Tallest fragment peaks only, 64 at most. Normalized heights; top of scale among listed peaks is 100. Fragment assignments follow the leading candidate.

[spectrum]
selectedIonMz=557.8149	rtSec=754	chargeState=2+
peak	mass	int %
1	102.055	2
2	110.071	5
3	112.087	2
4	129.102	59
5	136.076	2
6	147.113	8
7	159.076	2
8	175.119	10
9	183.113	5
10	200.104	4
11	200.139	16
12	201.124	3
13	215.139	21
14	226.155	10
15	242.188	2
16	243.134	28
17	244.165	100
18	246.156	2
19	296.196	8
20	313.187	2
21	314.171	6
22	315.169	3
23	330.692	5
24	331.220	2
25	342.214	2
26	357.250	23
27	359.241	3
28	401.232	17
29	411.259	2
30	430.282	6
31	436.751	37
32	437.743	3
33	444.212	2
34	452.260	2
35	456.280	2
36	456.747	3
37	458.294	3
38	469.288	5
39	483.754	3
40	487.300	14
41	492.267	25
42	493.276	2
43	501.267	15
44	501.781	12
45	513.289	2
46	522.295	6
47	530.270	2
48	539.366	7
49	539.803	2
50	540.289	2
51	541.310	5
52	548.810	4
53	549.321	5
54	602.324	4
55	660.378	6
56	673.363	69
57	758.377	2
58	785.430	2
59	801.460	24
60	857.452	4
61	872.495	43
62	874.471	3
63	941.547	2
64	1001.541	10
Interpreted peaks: 175.12 -> y1 | 359.24 -> y3 | 430.28 -> y4 | 487.30 -> y5 | 602.32 -> y6 | 801.46 -> y8 | 401.23 -> y8++ | 522.30 -> y10++ | 314.17 -> b3 | 342.21 -> y3-NH3 | 456.75 -> y9-H2O++ | 513.29 -> y10-H2O++ | 548.81 -> parent-H2O++ | 102.06 -> imm E | 112.09 -> imm R-NH3
Peptide: AIEAKDGAALR
P(correct): 0.75
Other contenders: AIEKADGAALR (confidence 0.15)
Precursor neutral mass: 1113.615 Da

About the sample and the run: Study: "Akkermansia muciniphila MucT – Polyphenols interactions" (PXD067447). In terms of species, the sample is from Akkermansia muciniphila ATCC BAA-835. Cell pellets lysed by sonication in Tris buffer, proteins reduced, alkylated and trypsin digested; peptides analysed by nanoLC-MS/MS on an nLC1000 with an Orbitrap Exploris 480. Sample details: strain: MucT (ATCC BAA-835); material: cells; medium: basal medium; treatment: vehicle control; time: 21 h. The peptides come from proteins digested with trypsin. Acquisition details: instrument Orbitrap Exploris 480, fragmentation HCD.